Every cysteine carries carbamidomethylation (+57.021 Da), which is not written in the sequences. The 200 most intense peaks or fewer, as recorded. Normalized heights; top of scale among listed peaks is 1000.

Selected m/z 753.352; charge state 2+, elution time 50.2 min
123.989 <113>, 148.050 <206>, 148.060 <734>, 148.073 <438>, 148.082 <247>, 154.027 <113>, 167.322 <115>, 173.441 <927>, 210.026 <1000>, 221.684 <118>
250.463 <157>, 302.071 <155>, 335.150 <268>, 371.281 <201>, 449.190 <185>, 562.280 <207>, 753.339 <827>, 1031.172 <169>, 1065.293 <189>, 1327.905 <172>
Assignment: MNQTNNQLINCR
Conf.: good, 90%
Mods: only the fixed ones | Molecular formula: C58H100N22O21S2 | Theoretical neutral mass: 1504.6875 Da | Intensity explained: 10% | Cleavages seen: 3 of 11 | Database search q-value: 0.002 | From protein: Alpha-1,3-mannosyl-glycoprotein 4-beta-N-acetylglucosaminyltransferase-like protein MGAT4D (Mgat4d, Q9D4R2) | Organism: Mus musculus | Precursor neutral mass: 1504.689 Da | Order taken from the database: M1-L8, C11-R12
Assigned peaks:
| m/z | ion |
|---|---|
| 335.15 | y2 |
| 449.19 | y3 |
| 562.28 | y4 |

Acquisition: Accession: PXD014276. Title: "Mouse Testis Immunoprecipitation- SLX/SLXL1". Species: Mus musculus. Conditions of this sample: material: testis lysate; treatment: SLX/SLXL1 antibody immunoprecipitation. The sample was digested using trypsin. The experiment used HCD for fragmentation.